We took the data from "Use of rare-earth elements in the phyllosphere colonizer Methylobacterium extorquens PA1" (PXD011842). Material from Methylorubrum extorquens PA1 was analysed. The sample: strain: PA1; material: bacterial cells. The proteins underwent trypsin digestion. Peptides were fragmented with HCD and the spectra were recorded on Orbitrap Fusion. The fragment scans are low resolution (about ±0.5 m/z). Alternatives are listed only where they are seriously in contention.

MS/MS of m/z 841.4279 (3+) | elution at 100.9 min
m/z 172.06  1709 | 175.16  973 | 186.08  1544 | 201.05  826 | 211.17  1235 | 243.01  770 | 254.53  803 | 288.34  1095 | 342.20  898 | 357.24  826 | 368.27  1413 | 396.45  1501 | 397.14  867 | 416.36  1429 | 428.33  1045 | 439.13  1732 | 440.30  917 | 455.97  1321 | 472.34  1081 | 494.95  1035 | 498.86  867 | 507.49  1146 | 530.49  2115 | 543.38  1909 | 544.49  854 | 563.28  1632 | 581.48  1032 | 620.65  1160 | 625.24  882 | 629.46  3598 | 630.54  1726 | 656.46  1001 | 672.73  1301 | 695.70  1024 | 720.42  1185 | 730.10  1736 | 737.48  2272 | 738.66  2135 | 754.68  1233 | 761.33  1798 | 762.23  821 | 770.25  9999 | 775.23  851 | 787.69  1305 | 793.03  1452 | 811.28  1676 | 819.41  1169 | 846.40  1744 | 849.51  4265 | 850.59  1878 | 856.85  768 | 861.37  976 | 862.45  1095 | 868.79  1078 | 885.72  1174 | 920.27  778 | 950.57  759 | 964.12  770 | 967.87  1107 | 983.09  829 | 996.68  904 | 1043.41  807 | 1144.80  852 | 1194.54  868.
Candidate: GNANVINAMVPLANM(ox)FGYVNQLR (confidence 98%)
Modifications: oxidation on M15
Error: +1.9 ppm
Bonds covered: 14 of 22
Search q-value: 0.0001
Protein: Elongation factor G (fusA, A9W4P8)
Order not fixed by the main ion series: G1-N2, V5-N7, A8-M9, P11-L12, A13-M15, G17-Y18
Ion assignments:
mz,ion
172.06,b2
175.16,y1
243.01,b3
288.34,y2
357.24,b4
416.36,y3
498.86,y8(2+)
530.49,y4
629.46,y5
630.54,y5 isotope
737.48,b8-NH3
770.25,y13(2+)
819.41,y14(2+)
849.51,y7
850.59,y7 isotope
856.85,b17-H2O(2+)
920.27,y16(2+)
996.68,y8
1194.54,b12